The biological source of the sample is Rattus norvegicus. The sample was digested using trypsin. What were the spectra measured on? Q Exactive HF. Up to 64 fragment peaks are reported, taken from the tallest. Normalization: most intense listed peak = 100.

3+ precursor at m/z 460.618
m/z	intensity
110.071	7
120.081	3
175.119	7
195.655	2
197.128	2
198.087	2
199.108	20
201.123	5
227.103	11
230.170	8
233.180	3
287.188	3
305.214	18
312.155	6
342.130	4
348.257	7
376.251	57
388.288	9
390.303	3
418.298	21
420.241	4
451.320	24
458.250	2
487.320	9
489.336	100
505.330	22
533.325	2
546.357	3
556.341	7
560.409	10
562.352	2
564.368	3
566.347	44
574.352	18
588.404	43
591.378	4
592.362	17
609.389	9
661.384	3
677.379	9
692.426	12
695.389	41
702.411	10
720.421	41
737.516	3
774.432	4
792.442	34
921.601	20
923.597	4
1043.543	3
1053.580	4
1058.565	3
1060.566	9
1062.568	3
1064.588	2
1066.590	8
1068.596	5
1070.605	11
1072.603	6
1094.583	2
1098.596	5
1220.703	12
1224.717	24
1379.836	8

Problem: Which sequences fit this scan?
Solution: {"[+304.2071]-ALVPEDK[+304.2071]": "99%"}

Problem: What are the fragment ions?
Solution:
internal VP	197.13
internal PE-CO	199.11
internal PE	227.10
tag ion	305.21
internal PED	342.13
a1	348.26
b1	376.25
y1	451.32
b2	489.34
a3	560.41
y2	566.35
b3	588.40
y3-H2O	677.38
y3	695.39
y4-H2O	774.43
y4	792.44
precursor	1379.84

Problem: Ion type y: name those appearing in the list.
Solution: y1, y2, y3 and y4.

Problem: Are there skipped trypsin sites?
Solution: Missed cleavages: none.